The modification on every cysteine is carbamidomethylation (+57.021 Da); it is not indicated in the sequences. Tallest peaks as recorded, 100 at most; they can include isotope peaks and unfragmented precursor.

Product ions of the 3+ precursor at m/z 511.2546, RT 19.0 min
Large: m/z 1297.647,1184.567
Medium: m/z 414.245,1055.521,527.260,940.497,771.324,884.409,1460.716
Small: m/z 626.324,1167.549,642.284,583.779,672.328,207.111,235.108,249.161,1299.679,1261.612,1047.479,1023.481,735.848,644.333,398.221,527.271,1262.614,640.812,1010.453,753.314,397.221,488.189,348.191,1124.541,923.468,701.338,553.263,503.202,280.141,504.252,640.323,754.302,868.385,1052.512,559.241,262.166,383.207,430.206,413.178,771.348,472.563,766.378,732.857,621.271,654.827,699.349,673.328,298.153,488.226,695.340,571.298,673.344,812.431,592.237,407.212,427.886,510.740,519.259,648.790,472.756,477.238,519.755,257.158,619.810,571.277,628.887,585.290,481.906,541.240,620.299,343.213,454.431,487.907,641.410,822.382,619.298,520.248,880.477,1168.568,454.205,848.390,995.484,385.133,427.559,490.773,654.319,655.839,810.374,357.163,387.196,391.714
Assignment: AYLEDGTRPDPAAR
Est. probability: 0.99
Chemical formula: C65H102N20O23 | Monoisotopic mass: 1530.7427 Da | Error: -0.5 ppm | Intensity explained: 71% | Backbone bonds with an ion: 8 of 13 | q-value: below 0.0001 | Source protein: AMP nucleosidase (amn, A0A0H3C461) | Protein's organism: Caulobacter vibrioides | Measured neutral mass: 1530.742 Da
Fragment assignments: 207.111: a2, 235.108: b2, 348.191: b3, 383.207: y7-NH3^2, 391.714: y7^2, 397.221: y4-NH3, 414.245: y4, 430.206: int(DGTR), 477.238: b4, 519.259: y10-H2O^2, 583.779: y11-H2O^2, 626.324: y6, 640.323: y12-H2O^2, 640.812: y12-NH3^2, 766.378: prec^2, 923.468: y9-NH3, 940.497: y9, 1055.521: y10, 1184.567: y11, 1297.647: y12, 1460.716: y13

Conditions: The sample derives from Caulobacter vibrioides NA1000. Conditions of this sample: strain: NA1000; medium: PYE. Digestion: trypsin. Acquisition was done on timsTOF Pro.